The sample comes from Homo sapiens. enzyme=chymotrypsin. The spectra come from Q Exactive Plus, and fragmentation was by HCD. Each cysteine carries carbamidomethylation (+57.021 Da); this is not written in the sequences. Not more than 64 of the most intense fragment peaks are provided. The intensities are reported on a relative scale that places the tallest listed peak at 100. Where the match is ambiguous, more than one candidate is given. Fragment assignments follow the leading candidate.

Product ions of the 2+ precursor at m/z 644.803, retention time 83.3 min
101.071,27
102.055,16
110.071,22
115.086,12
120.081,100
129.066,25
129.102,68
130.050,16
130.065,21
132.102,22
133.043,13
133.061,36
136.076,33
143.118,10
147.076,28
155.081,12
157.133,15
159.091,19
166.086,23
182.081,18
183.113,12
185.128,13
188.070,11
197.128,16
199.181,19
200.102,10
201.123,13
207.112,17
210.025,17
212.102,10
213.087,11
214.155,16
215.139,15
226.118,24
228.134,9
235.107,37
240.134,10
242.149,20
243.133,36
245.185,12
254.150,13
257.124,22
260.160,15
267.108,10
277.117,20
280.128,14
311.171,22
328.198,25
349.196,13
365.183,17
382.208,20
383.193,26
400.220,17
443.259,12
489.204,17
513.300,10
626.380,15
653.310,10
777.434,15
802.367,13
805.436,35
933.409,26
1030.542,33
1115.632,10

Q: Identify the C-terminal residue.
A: It is phenylalanine (F).

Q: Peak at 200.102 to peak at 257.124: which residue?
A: Between the peaks lies a gap of 57.022, matching glycine (G), for which the residue mass is 57.021.

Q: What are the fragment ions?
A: [(166.086, "y(1) +F"), (489.204, "y(4) +HAD"), (802.367, "y(7) +AIE"), (933.409, "y(8) +M"), (129.066, "b(2) +GA"), (200.102, "b(3) +A"), (257.124, "b(4) +G"), (101.071, "a(2)"), (228.134, "int AGV"), (102.055, "immonium E"), (110.071, "immonium H"), (120.081, "immonium F")]

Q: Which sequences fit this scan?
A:
- GAAGVMAIEHADF | confident, 99%

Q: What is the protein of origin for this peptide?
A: T-complex protein 1 subunit beta (CCT2, P78371), residues 305 to 317.

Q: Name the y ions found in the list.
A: y1, y4, y7 and y8.

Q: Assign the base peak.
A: The identity of the m/z 120.081 peak is immonium F: the immonium ion of phenylalanine.